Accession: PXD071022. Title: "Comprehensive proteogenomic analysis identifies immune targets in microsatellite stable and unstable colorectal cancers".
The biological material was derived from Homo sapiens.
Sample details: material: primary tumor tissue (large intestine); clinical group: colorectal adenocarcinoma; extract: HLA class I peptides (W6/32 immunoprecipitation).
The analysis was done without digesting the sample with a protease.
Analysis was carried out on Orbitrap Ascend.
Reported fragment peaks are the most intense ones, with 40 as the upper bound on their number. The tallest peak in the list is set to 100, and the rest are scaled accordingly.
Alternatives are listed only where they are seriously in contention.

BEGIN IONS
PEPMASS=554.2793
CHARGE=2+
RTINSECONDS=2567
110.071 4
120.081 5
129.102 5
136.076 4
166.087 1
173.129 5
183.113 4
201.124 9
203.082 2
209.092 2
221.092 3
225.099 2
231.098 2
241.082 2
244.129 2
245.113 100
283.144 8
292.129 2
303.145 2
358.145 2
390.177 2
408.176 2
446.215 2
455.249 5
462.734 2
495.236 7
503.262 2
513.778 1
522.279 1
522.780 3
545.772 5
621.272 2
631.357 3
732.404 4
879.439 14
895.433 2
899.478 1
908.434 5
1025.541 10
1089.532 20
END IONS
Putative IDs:
1. EVM[Oxidation]TKLSHF: 99%
Modified residues: oxidation on M3; Formula: C49H78N12O15S; Backbone bonds with an ion: 7 of 8; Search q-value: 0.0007; Species: Homo sapiens
Annotated peaks: 110.07 is immonium H, 120.08 is immonium F, 166.09 is y1, 201.12 is a2, 303.15 is y2, 358.15 is b3-H2O, 390.18 is y3, 462.73 is b8-H2O²⁺, 503.26 is y4, 522.28 is precursor-CH4SO²⁺, 545.77 is precursor-NH3²⁺, 631.36 is y5, 732.40 is y6, 879.44 is y7